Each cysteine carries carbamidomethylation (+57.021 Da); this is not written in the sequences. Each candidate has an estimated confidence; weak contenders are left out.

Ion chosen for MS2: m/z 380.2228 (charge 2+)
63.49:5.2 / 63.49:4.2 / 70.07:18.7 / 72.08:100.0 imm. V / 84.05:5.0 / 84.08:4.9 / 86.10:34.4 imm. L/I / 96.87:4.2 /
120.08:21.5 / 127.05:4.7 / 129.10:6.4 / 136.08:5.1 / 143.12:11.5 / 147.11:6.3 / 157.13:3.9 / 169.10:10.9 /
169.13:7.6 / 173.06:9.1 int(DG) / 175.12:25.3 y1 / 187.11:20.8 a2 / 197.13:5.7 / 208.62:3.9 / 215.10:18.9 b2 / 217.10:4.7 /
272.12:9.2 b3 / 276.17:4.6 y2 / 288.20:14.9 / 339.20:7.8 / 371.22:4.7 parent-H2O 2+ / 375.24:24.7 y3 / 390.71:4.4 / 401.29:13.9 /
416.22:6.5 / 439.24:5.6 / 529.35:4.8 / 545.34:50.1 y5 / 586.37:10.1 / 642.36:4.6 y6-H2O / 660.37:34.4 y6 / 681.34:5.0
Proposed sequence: VDGIVTR
Chance of being right: 0.99
Molecular formula: C32H58N10O11
Precursor mass error: +3.1 ppm
Cleavages seen: 6 of 6
Order not fixed by the main ion series: none

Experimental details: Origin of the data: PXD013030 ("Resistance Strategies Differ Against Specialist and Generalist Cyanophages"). Sample conditions: organism: Synechococcus; treatment: cyanophage infection. The enzyme used for digestion was trypsin. Instrument: Q Exactive, HCD.